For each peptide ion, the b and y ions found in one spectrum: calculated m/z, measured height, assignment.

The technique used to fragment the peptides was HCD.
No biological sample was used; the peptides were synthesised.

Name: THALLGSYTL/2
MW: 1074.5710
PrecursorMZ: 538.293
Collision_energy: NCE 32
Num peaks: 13
132.10 58 y1
233.15 100 y2
239.11 61 b2
310.15 68 b3
340.69 5 b7^2+
422.22 6 b8^2+
423.24 56 b4
472.75 10 b9^2+
536.32 51 b5
593.34 34 b6
680.37 73 b7
843.44 29 b8
944.48 9 b9

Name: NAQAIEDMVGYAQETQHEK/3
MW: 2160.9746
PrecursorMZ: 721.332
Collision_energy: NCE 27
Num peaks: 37
147.11 5 y1
186.09 39 b2
271.14 5 y4^2+
276.16 6 y2
314.15 54 b3
385.18 35 b4
386.19 4 y6^2+
413.21 13 y3
450.21 1 y7^2+
485.73 6 y8^2+
498.27 6 b5
541.27 5 y4
567.26 4 y9^2+
595.78 20 y10^2+
642.32 13 y5
645.31 15 y11^2+
710.83 14 y12^2+
742.34 2 b7
768.34 30 y13^2+
771.36 14 y6
832.86 72 y14^2+
873.38 3 b8
889.41 70 y15^2+
899.42 19 y7
924.93 100 y16^2+
970.46 36 y8
972.45 6 b9
988.95 33 y17^2+
1024.47 4 y18^2+
1029.47 22 b10
1133.52 13 y9
1190.54 66 y10
1192.53 8 b11
1289.61 14 y11
1420.65 3 y12
1535.68 3 y13
1664.72 2 y14

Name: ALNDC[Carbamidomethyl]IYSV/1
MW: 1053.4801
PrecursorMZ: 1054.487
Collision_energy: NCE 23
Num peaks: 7
414.20 18 b4
574.23 54 b5
641.30 8 y5
687.31 100 b6
850.38 75 b7
870.37 10 y7
937.41 48 b8

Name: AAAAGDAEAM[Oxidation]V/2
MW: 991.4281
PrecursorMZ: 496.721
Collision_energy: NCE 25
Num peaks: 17
118.09 49 y1
143.08 85 b2
214.12 100 b3
265.12 91 y2
285.16 39 b4
336.16 43 y3
342.18 9 b5
457.20 19 b6
528.24 10 b7
536.24 9 y5
651.27 4 y6
657.28 40 b8
708.29 27 y7
728.32 84 b9
779.32 24 y8
850.36 32 y9
875.36 33 b10

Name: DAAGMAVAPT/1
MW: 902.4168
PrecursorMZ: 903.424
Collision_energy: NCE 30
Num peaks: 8
217.12 47 y2
258.11 5 b3
288.16 17 y3
315.13 20 b4
446.17 33 b5
517.21 100 b6
616.28 53 b7
687.31 12 b8

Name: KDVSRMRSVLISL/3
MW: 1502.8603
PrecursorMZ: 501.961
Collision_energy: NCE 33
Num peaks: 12
132.10 76 y1
219.13 78 y2
244.13 3 b2
437.24 2 b7^2+
480.76 3 b8^2+
530.29 15 b9^2+
581.34 1 y10^2+
586.83 100 b10^2+
630.88 11 y11^2+
643.37 63 b11^2+
686.89 37 b12^2+
688.39 29 y12^2+

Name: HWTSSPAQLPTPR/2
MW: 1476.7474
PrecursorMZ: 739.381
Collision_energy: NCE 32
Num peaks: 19
175.12 2 y1
272.17 3 y2
324.15 80 b2
425.19 7 b3
440.26 2 y8^2+
470.27 12 y4
512.23 1 b4
583.36 6 y5
599.26 5 b5
670.85 2 y12^2+
711.41 3 y6
782.45 3 y7
879.50 37 y8
895.41 2 b8
966.54 12 y9
1008.49 4 b9
1053.57 35 y10
1154.62 100 y11
1340.70 27 y12